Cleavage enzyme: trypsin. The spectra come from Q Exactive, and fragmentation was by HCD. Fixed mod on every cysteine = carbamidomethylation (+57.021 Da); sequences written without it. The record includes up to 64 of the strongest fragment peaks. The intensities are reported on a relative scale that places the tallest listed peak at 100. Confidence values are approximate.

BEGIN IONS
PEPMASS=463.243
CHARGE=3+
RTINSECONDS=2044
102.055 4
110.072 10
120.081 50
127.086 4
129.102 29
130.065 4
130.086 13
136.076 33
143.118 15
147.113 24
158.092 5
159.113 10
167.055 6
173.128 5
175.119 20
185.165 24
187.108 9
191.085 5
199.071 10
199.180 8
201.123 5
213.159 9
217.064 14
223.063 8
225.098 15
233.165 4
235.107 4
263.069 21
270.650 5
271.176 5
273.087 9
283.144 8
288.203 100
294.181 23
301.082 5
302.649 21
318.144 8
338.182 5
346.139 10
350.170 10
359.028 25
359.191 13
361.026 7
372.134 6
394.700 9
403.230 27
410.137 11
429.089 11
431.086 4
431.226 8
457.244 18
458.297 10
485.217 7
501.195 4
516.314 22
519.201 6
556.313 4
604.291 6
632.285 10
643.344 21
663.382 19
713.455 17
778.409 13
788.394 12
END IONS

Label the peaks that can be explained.
y1 = 147.113, y2 = 294.181, y3 = 457.244, y4 = 556.313, y5 = 643.344, b2 = 201.123, b3 = 338.182, b4 = 485.217, b5 = 632.285, y1-H2O = 129.102, y1-NH3 = 130.086, a2 = 173.128, a5 = 604.291, int. SVY = 350.170, int. SHM[Oxidation] = 372.134, int. SHM[Oxidation]F = 519.201, imm H = 110.072, imm F = 120.081, imm Y = 136.076

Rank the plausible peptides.
ISHM[Oxidation]FISVYFK
Certainty: near certain

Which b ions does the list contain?
b2, b3, b4 and b5.